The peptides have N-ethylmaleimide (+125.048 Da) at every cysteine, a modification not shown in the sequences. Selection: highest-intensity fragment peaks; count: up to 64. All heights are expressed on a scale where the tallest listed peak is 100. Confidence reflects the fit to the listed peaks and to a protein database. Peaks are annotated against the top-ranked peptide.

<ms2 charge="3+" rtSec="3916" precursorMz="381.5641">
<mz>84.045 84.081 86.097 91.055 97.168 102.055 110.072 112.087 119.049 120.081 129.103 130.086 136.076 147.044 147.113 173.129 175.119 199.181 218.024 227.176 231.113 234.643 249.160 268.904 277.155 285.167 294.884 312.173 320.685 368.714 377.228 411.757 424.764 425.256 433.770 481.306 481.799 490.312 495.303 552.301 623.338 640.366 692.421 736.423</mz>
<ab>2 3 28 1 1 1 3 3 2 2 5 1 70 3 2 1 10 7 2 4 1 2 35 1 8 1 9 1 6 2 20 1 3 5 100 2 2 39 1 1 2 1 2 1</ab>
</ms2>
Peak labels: y1 +R at 175.119; y3(2+) +HR at 234.643; y4(2+) +T at 285.167; y5 +A at 640.366; y5(2+) at 320.685; y6(2+) +L at 377.228; y7(2+) +L at 433.770; y8(2+) +L at 490.312; b2 +YL at 277.155; y4-NH3 at 552.301; y5-NH3 at 623.338; y5-NH3(2+) at 312.173; y6-NH3 at 736.423; y6-NH3(2+) at 368.714; y7-H2O(2+) at 424.764; y7-NH3(2+) at 425.256; y8-H2O(2+) at 481.306; y8-NH3(2+) at 481.799; a2 at 249.160; int(LL-CO) at 199.181; int(LL) at 227.176; imm(L/I) at 86.097; imm(H) at 110.072; imm(R-NH3) at 112.087; imm(Y) at 136.076
Candidates, best first:
- YLLLATHRR | 0.99
Calculated mass: 1141.6720 Da; Precursor neutral mass: 1141.670 Da

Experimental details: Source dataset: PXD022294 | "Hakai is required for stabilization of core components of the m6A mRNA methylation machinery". The sample is from Drosophila melanogaster. The sample: strain: S2R+; material: cells; genotype: control knockdown (lacZ dsRNA). Digestion was done with trypsin. Spectra were acquired by HCD fragmentation; the instrument was Q Exactive Plus.